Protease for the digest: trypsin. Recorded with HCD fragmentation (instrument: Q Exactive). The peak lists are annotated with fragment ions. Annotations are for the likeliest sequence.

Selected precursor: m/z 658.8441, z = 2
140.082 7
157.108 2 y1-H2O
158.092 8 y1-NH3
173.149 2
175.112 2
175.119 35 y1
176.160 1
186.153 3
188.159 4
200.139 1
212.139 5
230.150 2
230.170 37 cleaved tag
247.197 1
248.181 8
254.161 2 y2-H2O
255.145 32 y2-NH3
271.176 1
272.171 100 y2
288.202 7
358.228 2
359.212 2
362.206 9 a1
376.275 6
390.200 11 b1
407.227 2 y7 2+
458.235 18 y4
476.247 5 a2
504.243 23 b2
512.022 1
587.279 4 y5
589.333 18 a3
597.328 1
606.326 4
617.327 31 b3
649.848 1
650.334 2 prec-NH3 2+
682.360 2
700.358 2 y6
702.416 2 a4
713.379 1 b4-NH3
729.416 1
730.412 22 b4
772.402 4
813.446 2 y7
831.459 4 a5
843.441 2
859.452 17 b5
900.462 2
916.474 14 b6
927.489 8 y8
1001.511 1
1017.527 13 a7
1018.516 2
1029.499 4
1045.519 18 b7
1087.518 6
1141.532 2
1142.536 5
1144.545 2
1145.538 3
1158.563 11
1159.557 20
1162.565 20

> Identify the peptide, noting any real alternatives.
1) (+229.16)-C(+57.02)NLLEGEPR 0.99

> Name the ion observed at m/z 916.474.
Peak m/z 916.474 -> b6: the first 6 residues (CNLLEG), charge 1+.

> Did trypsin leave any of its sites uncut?
None present.